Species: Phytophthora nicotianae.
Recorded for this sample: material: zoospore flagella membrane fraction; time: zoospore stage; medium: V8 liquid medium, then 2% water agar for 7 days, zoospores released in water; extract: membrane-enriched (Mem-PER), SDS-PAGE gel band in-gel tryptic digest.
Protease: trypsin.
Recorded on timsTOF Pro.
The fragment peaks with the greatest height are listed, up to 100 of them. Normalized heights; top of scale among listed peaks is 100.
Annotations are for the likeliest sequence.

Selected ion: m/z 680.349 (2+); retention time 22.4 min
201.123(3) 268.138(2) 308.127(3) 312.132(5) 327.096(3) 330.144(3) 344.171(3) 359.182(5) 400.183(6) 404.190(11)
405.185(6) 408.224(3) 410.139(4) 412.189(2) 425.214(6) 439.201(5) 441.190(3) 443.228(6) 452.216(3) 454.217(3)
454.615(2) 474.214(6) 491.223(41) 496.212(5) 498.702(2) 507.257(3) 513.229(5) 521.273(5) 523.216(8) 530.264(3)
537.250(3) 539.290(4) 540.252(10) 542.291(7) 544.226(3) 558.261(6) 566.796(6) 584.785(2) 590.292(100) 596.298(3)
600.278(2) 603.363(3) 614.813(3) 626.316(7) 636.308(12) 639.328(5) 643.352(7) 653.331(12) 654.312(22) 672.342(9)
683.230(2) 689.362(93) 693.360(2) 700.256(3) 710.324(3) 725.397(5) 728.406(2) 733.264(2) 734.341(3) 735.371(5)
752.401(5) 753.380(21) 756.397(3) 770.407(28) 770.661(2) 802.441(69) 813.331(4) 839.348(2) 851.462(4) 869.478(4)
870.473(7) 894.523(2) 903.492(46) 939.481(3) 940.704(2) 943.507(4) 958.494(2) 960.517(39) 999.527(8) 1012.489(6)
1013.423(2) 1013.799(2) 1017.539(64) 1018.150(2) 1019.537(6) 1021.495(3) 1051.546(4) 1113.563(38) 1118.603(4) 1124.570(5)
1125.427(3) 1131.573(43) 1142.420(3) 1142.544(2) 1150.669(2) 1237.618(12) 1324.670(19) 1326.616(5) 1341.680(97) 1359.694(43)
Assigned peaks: 404.19 y4, 491.22 y5, 590.29 y6, 689.36 y7, 802.44 y8, 903.49 y9, 960.52 y10, 1017.54 y11, 1131.57 y12, 400.18 b4, 558.26 b6, 770.41 b8, 869.48 b9, 330.14 y3-NH3, 672.34 y7-NH3, 999.53 y11-H2O, 1113.56 y12-H2O, 439.20 b5-H2O, 653.33 b7-H2O, 654.31 b7-NH3, 752.40 b8-H2O, 753.38 b8-NH3, 851.46 b9-H2O, 939.48 b10-NH3, 201.12 a2, 1359.69 parent
ID: DLNGGTLVVSGDGR [99%]
Modifications: none; Formula: C55H94N18O22; Monoisotopic mass: 1358.6790 Da; Intensity explained: 64%; Order not shown by the fragments: D1-L2, G11-R14